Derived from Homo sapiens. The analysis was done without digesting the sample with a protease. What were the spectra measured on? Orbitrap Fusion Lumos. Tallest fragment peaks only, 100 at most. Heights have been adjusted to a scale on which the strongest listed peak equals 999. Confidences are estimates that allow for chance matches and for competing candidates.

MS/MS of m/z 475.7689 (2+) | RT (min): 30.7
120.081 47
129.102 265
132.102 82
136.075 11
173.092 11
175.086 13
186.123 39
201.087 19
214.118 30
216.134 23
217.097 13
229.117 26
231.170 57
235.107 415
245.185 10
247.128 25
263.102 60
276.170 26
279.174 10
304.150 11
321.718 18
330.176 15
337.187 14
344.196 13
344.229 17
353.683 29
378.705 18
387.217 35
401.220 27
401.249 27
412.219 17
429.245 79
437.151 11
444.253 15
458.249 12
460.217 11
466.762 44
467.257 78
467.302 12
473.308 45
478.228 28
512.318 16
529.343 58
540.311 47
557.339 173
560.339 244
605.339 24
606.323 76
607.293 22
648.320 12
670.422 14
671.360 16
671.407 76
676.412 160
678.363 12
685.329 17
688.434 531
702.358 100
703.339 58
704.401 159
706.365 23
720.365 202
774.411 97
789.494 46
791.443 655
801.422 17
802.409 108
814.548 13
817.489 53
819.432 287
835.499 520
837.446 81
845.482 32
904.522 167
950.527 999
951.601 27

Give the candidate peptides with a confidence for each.
DFKSKNVL
Posterior probability: 0.99

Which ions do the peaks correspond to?
120.081 is imm F, 132.102 is y(1), 186.123 is internal-NV-28, 214.118 is internal-NV, 216.134 is internal-KS, 231.170 is y(2), 235.107 is a(2), 263.102 is b(2), 276.170 is internal-FK, 330.176 is internal-SKN, 344.229 is internal-KSK, 401.220 is b(7)-18^2, 429.245 is internal-SKNV, 460.217 is b(4)-18, 466.762 is precursor-18^2, 467.257 is precursor-17^2, 473.308 is y(4), 478.228 is b(4), 560.339 is y(5), 606.323 is b(5), 670.422 is y(6)-18, 671.407 is y(6)-17, 688.434 is y(6), 702.358 is b(6)-18, 703.339 is b(6)-17, 720.365 is b(6), 791.443 is a(7), 801.422 is b(7)-18, 802.409 is b(7)-17, 817.489 is y(7)-18, 819.432 is b(7), 835.499 is y(7), 950.527 is precursor

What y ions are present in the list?
y1, y2, y4, y5, y6 and y7.

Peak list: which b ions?
b2, b4, b5, b6 and b7.